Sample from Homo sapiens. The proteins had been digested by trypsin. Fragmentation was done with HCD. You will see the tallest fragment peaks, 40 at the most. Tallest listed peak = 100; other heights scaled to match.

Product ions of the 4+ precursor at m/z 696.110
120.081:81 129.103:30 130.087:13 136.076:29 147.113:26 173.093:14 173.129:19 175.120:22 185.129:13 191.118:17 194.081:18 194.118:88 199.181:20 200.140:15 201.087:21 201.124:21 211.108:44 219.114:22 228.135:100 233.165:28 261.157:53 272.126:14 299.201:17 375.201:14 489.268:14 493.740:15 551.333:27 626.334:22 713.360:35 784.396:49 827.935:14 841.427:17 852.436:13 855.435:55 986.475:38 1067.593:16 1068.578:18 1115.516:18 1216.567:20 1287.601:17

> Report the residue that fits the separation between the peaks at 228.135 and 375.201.
The interval measures 147.066 and matches phenylalanine (F), residue mass 147.068.

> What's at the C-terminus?
Lysine, symbol K.

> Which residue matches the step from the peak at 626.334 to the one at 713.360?
The match is serine (S): gap 87.026, residue mass 87.032.

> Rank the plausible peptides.
VQFAEALATHILSLATEMAASHLDNK (0.99)

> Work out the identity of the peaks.
F immonium (120.081); y1-H2O (129.103); y1-NH3 (130.087); y1 (147.113); internal-AT (173.093); internal-LS-CO (173.129); internal-AL (185.129); internal-FA-CO (191.118); a2 (200.140); internal-AE (201.087); internal-LS (201.124); b2-NH3 (211.108); internal-FA (219.114); b2 (228.135); y2 (261.157); internal-AEA (272.126); b3 (375.201); y4 (489.268); y9++ (493.740); y5 (626.334); y6 (713.360); y7 (784.396); y8 (855.435); y9 (986.475); y10 (1115.516); y11 (1216.567); y12 (1287.601)

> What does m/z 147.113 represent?
What appears at m/z 147.113 is y1, namely the last residue (K), charge 1+.

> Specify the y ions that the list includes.
y1, y2, y4, y5, y6, y7, y8, y9, y10, y11 and y12.

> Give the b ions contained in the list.
b2 and b3.